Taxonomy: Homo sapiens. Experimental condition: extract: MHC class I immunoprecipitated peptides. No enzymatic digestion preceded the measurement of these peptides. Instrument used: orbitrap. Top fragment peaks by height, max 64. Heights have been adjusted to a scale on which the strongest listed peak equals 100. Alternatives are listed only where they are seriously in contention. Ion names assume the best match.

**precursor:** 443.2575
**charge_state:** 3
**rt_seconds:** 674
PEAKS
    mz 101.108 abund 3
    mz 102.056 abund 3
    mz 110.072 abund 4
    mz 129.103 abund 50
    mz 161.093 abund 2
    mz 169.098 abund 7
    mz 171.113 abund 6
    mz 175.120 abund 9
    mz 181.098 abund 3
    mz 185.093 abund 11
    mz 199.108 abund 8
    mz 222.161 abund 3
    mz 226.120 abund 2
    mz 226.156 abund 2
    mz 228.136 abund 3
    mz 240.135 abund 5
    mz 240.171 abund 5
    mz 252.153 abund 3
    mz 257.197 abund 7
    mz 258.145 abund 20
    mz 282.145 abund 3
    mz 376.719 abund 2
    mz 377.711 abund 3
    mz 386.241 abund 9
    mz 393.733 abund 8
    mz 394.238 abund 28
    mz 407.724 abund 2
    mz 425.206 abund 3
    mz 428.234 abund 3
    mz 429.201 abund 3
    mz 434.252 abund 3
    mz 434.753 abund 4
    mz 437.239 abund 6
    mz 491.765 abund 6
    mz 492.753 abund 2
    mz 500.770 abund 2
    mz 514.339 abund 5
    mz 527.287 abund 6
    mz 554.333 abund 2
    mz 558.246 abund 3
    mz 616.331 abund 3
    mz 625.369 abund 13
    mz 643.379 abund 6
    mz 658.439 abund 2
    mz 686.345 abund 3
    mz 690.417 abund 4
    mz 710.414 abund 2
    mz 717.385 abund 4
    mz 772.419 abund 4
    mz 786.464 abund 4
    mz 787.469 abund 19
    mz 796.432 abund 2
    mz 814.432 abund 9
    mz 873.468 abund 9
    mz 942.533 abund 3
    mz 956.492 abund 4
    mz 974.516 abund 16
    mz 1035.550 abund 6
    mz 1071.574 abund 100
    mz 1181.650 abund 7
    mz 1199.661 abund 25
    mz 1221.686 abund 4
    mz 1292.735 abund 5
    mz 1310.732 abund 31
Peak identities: 161.09: y2; 258.15: y3; 386.24: y4; 514.34: y5; 643.38: y6; 772.42: y7; 873.47: y8; 437.24: y8^2+; 974.52: y9; 1071.57: y10; 1199.66: y11; 257.20: b2; 129.10: b2^2+; 814.43: b7; 407.72: b7^2+; 942.53: b8; 240.14: y3-H2O; 625.37: y6-H2O; 377.71: y7-H2O^2+; 428.23: y8-H2O^2+; 527.29: y10-H2O^2+; 1181.65: y11-H2O; 240.17: b2-NH3; 796.43: b7-H2O; 1221.69: b11-NH3; 101.11: a1; 169.10: internal PA; 171.11: internal PT-CO; 181.10: internal PT-H2O; 199.11: internal PT; 226.16: internal KP; 429.20: internal PTTE; 102.06: imm E
Top hit: KKPTTEEKKPAA 0.99
Elemental formula: C58H102N16O19; Error: -0.0 ppm; Bonds covered: 10 of 11; From protein: Large ribosomal subunit protein uL4 (RPL4, P36578); Residues: 416-427; Order taken from the database: none